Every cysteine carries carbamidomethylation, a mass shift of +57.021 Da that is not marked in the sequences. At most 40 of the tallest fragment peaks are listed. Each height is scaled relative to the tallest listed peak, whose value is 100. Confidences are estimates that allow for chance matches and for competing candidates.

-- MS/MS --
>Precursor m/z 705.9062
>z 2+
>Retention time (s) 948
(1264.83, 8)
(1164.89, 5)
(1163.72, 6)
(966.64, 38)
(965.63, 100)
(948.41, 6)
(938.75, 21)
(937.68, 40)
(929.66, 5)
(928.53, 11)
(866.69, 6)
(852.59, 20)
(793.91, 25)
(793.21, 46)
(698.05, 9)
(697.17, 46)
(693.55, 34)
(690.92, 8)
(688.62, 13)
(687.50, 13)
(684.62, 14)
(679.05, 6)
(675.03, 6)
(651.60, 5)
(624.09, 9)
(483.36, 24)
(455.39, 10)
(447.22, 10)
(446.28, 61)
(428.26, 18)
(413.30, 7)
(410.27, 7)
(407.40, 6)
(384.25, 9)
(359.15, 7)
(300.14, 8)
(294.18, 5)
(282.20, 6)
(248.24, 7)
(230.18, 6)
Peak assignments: 248.24 y2, 446.28 y4, 928.53 y9, 384.25 b3, 483.36 b4, 651.60 b6, 852.59 b8, 965.63 b9, 1163.72 b11, 1264.83 b12, 230.18 y2-H2O, 428.26 y4-H2O, 407.40 y8-H2O^2+, 624.09 b12-H2O^2+, 455.39 a4, 697.17 precursor-H2O^2+, 447.22 y4 13C, 929.66 y9 13C, 966.64 b9 13C, 1164.89 b11 13C
Best hit: RLNVPASNIPTTK
Posterior probability: 0.99
Modifications: none; Monoisotopic mass: 1409.7991 Da; Cleavages seen: 7 of 12; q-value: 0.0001; Protein's organism: Trypanosoma brucei; Residues the ladder does not order: R1-N3, P5-A6, S7-N8, P10-T11

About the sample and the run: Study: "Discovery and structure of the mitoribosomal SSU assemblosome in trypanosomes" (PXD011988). The origin of the sample is Trypanosoma brucei brucei TREU927. Experimental condition: strain: TREU927; material: affinity-purified mitoribosomal small subunit assembly intermediate. Protease used: trypsin. Run on LTQ Orbitrap Elite. The fragment scans are low resolution (about ±0.5 m/z).